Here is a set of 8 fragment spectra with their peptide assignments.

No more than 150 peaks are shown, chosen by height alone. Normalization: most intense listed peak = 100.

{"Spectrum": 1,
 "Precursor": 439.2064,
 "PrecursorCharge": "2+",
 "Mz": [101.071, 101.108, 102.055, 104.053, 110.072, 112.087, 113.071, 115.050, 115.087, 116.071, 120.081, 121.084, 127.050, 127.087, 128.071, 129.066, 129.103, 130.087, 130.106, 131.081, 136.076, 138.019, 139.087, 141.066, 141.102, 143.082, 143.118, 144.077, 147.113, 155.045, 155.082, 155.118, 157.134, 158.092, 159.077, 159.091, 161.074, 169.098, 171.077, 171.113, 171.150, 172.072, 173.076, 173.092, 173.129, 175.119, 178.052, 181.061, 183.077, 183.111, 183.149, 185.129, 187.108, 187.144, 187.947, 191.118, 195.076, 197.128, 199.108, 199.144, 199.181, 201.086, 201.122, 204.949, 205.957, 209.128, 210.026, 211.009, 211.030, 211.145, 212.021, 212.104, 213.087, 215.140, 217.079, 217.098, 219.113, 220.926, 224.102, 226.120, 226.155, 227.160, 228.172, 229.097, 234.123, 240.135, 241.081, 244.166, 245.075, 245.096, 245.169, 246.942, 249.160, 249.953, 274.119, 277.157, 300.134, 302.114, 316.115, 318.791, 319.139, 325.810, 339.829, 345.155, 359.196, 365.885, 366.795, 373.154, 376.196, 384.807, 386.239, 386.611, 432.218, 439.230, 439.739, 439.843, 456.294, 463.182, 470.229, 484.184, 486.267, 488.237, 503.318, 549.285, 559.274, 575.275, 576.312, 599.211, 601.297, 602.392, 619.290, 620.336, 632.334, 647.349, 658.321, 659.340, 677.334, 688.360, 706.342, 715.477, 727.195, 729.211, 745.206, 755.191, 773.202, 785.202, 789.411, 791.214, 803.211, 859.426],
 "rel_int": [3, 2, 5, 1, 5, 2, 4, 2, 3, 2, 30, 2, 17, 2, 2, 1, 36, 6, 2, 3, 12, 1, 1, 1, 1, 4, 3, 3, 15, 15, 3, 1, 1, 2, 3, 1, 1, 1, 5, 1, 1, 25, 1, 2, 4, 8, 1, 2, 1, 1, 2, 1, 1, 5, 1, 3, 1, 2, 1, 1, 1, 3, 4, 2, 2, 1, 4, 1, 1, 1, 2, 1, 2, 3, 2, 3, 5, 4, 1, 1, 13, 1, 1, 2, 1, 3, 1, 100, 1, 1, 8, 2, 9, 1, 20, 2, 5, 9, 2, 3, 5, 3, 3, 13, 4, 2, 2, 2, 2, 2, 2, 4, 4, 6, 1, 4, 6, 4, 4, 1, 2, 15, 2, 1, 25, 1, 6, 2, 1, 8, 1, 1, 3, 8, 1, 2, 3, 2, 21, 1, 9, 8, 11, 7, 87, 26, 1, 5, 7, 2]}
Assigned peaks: 147.113 y1, 244.166 y2, 359.196 y3, 488.237 y4, 559.274 y5, 706.342 y6, 172.072 b2, 319.139 b3, 129.103 y1-H2O, 130.087 y1-NH3, 226.155 y2-H2O, 470.229 y4-H2O, 155.045 b2-NH3, 302.114 b3-NH3, 373.154 b4-NH3, 144.077 a2, 316.115 int. AED, 463.182 int. FAED, 101.108 immonium K, 102.055 immonium E, 120.081 immonium F, 121.084 immonium F isotope, 130.106 y1-H2O isotope, 173.076 b2 isotope, 227.160 y2-H2O isotope, 245.169 y2 isotope
Potential peptides:
1) GNFAEDPK, 99%
Precursor error: +0.6 ppm | Matched intensity: 42% | Precursor neutral mass: 876.398 Da | Order not fixed by the main ion series: G1-N2

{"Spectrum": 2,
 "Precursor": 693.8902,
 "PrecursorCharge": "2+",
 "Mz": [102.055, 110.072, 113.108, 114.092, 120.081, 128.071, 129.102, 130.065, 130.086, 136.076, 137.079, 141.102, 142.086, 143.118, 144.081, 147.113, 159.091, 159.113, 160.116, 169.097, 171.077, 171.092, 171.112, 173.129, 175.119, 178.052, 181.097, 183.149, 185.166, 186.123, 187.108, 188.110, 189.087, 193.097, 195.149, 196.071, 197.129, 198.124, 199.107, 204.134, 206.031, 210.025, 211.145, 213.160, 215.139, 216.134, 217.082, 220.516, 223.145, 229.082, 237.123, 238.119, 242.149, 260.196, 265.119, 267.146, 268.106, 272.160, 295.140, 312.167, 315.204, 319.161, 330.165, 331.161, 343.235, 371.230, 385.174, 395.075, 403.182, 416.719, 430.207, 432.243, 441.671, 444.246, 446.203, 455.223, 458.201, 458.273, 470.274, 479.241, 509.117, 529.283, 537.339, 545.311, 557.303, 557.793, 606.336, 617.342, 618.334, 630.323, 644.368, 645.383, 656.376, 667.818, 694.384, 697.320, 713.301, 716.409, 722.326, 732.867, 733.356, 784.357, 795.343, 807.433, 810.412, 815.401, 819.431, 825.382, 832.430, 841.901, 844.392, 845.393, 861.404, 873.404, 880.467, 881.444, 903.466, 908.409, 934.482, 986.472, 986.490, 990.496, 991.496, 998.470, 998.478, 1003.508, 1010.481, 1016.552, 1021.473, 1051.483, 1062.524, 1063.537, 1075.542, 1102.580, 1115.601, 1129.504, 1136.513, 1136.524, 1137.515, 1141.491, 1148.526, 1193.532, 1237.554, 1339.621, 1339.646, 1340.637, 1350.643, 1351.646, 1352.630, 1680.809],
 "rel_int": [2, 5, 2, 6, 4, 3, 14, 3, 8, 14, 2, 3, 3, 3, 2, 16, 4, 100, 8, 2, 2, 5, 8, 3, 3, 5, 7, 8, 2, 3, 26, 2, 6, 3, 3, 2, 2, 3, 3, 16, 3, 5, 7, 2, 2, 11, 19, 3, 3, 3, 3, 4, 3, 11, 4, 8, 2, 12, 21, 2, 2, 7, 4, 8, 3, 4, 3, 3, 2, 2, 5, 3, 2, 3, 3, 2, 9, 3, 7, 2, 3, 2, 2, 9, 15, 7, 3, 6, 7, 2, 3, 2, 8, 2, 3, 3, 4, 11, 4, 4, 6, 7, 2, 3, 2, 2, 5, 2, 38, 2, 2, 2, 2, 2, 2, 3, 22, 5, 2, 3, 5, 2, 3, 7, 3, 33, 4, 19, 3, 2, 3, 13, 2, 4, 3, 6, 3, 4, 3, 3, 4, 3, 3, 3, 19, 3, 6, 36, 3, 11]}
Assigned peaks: 175.119 y1, 606.336 y6, 832.430 y8, 416.719 y8 2+, 903.466 y9, 1016.552 y10, 272.160 b3, 371.230 b4, 815.401 y8-NH3, 537.339 b6-H2O, 343.235 a4, 102.055 immonium E, 120.081 immonium F
Potential peptides:
1) TGLVLAPEGGFLGR, 90%
Precursor error: -0.6 ppm | Matched intensity: 12% | Precursor neutral mass: 1385.766 Da | Order not fixed by the main ion series: T1-L3, P7-E8, G9-G13

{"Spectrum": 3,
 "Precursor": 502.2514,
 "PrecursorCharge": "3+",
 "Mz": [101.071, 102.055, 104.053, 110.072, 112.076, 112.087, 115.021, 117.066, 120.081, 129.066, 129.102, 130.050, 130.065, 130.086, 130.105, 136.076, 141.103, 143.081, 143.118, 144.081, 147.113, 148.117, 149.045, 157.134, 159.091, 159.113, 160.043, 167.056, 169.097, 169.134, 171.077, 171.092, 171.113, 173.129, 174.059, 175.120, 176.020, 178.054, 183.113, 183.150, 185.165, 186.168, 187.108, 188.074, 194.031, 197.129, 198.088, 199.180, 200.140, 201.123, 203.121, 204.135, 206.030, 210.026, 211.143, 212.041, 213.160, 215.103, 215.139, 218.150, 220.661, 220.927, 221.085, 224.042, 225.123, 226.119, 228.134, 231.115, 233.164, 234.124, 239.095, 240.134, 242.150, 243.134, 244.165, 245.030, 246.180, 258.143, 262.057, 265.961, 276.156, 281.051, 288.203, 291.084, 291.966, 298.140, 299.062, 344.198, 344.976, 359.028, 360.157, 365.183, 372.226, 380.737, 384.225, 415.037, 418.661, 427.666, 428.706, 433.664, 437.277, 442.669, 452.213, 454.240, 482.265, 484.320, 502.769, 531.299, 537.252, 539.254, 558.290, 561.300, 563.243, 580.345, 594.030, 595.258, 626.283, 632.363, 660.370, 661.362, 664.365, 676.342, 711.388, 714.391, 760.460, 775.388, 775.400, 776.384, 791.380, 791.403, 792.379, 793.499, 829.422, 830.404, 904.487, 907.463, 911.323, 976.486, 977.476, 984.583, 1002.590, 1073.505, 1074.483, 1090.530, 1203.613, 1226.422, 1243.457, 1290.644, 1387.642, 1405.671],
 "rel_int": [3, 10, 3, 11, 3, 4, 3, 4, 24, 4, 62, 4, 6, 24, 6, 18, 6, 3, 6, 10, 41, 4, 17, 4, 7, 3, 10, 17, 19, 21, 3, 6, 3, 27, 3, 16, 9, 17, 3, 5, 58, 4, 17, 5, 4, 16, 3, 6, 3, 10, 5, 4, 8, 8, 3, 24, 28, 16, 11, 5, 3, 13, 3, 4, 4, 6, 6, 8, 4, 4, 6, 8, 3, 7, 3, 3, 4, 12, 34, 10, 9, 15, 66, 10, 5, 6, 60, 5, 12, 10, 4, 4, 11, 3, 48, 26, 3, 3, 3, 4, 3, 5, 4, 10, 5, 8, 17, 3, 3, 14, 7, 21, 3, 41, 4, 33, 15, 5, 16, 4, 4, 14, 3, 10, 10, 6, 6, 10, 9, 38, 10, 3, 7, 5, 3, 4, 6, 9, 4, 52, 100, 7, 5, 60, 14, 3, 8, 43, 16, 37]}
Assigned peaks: 147.113 y1, 218.150 y2, 558.290 y5, 714.391 y6, 829.422 y7, 976.486 y8, 1090.530 y9, 1203.613 y10, 1290.644 y11, 1405.671 y12, 215.103 b2, 129.102 y1-H2O, 130.086 y1-NH3, 200.140 y2-H2O, 201.123 y2-NH3, 1073.505 y9-NH3, 537.252 y9-NH3 2+, 187.108 a2, 102.055 immonium E, 112.087 immonium R-NH3, 120.081 immonium F, 148.117 y1 isotope
Potential peptides:
1) VDSINFDRPENAK, 99%
Precursor error: +0.4 ppm | Matched intensity: 22% | Precursor neutral mass: 1503.732 Da | Order not fixed by the main ion series: P9-N11

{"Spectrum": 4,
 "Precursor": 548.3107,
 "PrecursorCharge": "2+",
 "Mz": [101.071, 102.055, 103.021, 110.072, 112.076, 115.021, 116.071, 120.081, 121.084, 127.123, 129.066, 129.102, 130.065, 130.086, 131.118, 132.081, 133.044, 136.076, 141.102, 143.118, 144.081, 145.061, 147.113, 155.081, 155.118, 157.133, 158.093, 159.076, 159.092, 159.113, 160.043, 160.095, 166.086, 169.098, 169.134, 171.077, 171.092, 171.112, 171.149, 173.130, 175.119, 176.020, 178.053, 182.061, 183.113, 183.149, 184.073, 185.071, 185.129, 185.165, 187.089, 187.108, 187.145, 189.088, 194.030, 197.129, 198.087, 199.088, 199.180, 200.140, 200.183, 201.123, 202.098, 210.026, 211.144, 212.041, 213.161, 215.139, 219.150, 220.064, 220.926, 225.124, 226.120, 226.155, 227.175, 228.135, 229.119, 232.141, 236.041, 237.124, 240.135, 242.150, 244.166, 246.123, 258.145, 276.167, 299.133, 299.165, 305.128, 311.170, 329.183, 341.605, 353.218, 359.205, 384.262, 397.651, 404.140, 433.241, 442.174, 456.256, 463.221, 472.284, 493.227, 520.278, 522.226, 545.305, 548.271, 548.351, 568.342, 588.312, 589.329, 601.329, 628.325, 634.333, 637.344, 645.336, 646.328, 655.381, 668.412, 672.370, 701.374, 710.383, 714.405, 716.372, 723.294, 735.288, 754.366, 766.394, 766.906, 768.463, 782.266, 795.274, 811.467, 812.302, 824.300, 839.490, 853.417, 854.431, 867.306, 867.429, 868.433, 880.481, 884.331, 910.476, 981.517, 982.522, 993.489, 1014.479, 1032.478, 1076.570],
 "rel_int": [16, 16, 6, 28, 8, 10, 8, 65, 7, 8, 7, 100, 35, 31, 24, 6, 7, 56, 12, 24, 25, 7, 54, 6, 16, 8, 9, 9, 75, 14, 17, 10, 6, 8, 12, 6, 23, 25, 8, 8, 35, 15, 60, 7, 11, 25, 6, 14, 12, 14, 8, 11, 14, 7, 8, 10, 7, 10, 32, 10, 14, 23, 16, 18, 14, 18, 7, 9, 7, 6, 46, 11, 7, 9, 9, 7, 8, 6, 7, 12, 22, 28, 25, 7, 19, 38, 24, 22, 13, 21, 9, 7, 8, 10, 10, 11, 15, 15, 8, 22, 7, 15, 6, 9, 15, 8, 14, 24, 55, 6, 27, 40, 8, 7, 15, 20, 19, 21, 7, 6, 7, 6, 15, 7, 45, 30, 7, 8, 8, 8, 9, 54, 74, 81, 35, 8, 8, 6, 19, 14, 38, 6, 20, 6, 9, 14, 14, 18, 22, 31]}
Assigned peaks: 175.119 y1, 359.205 y3, 472.284 y4, 601.329 y5, 714.405 y6, 811.467 y7, 982.522 y9, 171.112 b2, 158.093 y1-NH3, 143.118 a2, 102.055 immonium E
Potential peptides:
1) LGNPIELSPR, 90%
Precursor error: -1.4 ppm | Matched intensity: 10% | Precursor neutral mass: 1094.607 Da | Order not fixed by the main ion series: S8-P9

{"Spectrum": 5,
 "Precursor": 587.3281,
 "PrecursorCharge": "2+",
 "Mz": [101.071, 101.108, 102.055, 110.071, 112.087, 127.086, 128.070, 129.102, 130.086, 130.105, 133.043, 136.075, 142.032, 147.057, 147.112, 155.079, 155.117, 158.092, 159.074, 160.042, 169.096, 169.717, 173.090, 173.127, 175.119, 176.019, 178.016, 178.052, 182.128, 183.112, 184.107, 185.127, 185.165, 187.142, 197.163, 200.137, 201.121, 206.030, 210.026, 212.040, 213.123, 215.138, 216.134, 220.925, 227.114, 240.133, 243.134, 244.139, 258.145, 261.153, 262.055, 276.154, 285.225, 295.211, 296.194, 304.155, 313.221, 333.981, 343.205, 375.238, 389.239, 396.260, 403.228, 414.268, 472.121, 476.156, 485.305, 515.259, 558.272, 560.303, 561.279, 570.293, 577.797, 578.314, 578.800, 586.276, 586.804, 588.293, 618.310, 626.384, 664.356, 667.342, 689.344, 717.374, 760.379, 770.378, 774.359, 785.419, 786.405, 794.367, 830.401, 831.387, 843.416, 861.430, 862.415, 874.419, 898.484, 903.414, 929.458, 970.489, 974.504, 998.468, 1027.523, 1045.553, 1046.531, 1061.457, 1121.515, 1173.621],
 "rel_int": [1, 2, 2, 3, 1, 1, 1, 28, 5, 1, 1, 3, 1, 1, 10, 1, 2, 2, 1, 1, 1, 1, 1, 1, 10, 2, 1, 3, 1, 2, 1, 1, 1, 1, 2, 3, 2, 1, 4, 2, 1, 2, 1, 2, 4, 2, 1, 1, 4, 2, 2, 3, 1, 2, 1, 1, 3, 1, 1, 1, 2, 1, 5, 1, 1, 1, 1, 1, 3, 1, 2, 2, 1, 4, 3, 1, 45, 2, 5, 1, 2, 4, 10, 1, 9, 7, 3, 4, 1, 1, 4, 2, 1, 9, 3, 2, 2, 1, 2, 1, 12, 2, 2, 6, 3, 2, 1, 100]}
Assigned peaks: 147.112 y1, 276.154 y2, 389.239 y3, 561.279 y5, 618.310 y6, 689.344 y7, 760.379 y8, 861.430 y9, 974.504 y10, 1045.553 y11, 200.137 b2, 313.221 b3, 414.268 b4, 485.305 b5, 785.419 b9, 898.484 b10, 1027.523 b11, 129.102 y1-H2O, 130.086 y1-NH3, 258.145 y2-H2O, 843.416 y9-H2O, 182.128 b2-H2O, 183.112 b2-NH3, 295.211 b3-H2O, 296.194 b3-NH3, 396.260 b4-H2O, 101.108 a1, 285.225 a3, 578.314 prec-H2O 2+, 578.800 prec-NH3 2+, 102.055 immonium E, 130.105 y1-H2O isotope
Potential peptides:
1) KALTAAGGDIEK, 99%
Precursor error: +1.3 ppm | Matched intensity: 34% | Precursor neutral mass: 1172.642 Da | Order not fixed by the main ion series: G8-D9

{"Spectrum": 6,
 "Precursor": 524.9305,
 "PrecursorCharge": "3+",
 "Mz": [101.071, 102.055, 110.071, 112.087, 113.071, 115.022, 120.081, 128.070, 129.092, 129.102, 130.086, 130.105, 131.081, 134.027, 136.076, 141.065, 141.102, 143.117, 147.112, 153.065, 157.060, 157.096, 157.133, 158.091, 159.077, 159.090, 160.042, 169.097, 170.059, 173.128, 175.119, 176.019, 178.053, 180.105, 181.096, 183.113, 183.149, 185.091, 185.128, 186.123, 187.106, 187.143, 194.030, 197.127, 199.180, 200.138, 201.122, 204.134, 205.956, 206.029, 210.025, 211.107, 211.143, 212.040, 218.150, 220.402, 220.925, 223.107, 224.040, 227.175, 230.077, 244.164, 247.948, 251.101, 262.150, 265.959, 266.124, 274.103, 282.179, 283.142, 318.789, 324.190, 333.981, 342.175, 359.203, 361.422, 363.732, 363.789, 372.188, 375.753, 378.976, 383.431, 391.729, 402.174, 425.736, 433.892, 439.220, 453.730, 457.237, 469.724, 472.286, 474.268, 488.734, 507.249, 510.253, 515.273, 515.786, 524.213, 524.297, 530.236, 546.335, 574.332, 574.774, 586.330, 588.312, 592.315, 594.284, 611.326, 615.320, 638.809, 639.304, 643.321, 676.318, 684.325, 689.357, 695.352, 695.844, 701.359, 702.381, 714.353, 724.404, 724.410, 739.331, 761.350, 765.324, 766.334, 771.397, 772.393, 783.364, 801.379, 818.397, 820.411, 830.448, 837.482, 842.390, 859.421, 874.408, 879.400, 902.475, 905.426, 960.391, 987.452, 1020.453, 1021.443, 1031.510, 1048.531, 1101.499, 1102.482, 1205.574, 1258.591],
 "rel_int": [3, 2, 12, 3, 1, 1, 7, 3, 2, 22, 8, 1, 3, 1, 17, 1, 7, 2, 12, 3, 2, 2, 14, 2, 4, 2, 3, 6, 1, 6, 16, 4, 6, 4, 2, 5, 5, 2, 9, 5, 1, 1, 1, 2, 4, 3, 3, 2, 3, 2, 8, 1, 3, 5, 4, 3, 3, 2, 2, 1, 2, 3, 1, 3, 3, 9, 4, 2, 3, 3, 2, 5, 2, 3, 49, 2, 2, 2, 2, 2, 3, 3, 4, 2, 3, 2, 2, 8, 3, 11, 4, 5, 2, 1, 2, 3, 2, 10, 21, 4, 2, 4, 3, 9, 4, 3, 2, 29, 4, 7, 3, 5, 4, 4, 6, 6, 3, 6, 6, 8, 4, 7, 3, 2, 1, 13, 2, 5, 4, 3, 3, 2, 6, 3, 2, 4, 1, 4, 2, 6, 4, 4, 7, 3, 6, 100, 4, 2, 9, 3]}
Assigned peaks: 175.119 y1, 262.150 y2, 359.203 y3, 180.105 y3 2+, 472.286 y4, 586.330 y5, 701.359 y6, 772.393 y7, 859.421 y8, 402.174 b3, 530.236 b4, 643.321 b5, 714.353 b6, 801.379 b7, 987.452 b9, 1101.499 b10, 158.091 y1-NH3, 342.175 y3-NH3, 684.325 y6-NH3, 842.390 y8-NH3, 615.320 a5, 274.103 int. SAD, 101.071 immonium Q, 110.071 immonium H, 112.087 immonium R-NH3, 136.076 immonium Y
Potential peptides:
1) YTHQLASADNIPSR, 99%
Precursor error: +0.3 ppm | Matched intensity: 23% | Precursor neutral mass: 1571.770 Da | Order not fixed by the main ion series: Y1-H3

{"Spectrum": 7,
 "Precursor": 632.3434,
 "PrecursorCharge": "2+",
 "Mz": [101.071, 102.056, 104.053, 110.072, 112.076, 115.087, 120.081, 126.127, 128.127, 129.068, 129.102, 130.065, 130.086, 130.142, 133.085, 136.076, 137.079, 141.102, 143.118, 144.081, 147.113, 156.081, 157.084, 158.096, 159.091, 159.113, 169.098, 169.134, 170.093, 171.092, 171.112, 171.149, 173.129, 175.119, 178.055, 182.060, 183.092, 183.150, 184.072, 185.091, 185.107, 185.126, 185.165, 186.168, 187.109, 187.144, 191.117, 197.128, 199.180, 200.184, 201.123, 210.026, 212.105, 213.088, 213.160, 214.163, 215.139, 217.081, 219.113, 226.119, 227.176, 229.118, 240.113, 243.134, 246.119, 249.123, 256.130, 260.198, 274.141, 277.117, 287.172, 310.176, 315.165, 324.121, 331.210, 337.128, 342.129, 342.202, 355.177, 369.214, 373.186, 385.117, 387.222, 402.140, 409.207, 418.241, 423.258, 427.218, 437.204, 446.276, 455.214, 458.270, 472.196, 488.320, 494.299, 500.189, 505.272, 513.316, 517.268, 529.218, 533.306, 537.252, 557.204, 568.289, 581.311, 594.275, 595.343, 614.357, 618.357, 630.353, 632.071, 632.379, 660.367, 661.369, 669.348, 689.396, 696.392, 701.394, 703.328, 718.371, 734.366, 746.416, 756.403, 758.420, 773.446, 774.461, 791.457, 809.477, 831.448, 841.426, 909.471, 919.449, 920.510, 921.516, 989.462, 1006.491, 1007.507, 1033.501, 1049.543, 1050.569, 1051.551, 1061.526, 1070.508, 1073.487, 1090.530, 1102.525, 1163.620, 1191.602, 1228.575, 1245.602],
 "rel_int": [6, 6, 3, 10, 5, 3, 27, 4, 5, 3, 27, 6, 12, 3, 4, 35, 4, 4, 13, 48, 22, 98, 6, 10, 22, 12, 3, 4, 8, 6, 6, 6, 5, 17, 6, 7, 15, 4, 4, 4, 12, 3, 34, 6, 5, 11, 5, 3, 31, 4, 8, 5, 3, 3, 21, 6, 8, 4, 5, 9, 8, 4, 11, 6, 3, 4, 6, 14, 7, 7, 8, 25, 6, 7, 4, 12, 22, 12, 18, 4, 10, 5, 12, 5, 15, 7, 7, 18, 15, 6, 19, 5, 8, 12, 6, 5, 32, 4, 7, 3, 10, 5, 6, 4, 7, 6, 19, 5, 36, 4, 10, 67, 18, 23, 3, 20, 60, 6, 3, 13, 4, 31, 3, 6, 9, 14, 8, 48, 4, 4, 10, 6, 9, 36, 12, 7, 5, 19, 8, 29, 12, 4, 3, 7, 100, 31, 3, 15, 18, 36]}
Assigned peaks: 147.113 y1, 310.176 y2, 423.258 y3, 494.299 y4, 595.343 y5, 696.392 y6, 809.477 y7, 342.129 b3, 455.214 b4, 669.348 b6, 841.426 b8, 129.102 y1-H2O, 130.086 y1-NH3, 324.121 b3-H2O, 437.204 b4-H2O, 213.088 a2, 427.218 a4, 101.071 immonium Q, 102.056 immonium E, 136.076 immonium Y, 137.079 immonium Y isotope
Potential peptides:
1) [-17.0265]-QETLLTTAIYK, 99%
Precursor error: -2.8 ppm | Matched intensity: 20% | Precursor neutral mass: 1262.672 Da | Order not fixed by the main ion series: Q1-T3

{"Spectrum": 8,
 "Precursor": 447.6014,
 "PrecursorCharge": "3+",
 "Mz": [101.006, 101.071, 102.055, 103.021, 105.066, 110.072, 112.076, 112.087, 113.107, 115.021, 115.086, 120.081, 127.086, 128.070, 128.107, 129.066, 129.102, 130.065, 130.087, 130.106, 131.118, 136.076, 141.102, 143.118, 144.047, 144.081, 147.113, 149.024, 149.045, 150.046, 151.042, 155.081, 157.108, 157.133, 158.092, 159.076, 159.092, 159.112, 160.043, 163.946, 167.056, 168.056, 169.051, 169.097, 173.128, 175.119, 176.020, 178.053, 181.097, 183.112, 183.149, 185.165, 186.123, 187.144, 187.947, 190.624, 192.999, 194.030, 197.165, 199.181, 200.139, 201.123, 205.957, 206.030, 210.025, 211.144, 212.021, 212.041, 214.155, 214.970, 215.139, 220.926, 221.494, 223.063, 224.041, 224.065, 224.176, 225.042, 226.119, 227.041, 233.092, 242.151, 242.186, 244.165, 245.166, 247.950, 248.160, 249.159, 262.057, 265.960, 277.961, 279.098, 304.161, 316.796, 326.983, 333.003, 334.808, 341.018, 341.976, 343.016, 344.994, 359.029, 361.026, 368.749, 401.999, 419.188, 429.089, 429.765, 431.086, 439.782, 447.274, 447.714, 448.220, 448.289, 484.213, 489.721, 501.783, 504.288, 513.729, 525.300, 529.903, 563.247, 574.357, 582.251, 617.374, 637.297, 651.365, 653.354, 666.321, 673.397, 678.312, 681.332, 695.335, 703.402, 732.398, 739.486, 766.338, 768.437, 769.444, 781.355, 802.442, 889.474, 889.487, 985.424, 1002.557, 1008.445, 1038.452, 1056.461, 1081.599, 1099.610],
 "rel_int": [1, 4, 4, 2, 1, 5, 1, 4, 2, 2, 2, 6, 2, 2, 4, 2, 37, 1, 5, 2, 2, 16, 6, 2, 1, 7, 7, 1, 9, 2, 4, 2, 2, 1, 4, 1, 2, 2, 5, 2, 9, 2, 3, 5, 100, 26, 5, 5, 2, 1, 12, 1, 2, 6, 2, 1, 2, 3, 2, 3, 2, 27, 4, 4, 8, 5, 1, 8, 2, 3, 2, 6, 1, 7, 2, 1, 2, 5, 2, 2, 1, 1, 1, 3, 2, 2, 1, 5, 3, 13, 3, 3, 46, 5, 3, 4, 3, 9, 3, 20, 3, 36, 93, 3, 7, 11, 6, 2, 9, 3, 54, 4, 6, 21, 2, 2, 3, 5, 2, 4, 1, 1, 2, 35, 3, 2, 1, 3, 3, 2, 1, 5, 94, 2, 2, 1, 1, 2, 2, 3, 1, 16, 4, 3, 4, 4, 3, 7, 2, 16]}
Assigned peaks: 175.119 y1, 673.397 y5, 802.442 y6, 889.474 y7, 1002.557 y8, 501.783 y8 2+, 1099.610 y9, 242.186 b2, 157.108 y1-H2O, 158.092 y1-NH3, 200.139 y3-NH3 2+, 1081.599 y9-H2O, 224.176 b2-H2O, 651.365 b6-NH3, 101.071 immonium Q, 102.055 immonium E, 112.087 immonium R-NH3
Potential peptides:
1) KLPLSEEQLKR, 90%
Precursor error: +0.0 ppm | Matched intensity: 8% | Precursor neutral mass: 1339.782 Da | Order not fixed by the main ion series: K1-L2, E7-K10

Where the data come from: Proteins were proteolysed with trypsin. Fragments with a clear isotope pattern were recalculated as singly charged ions.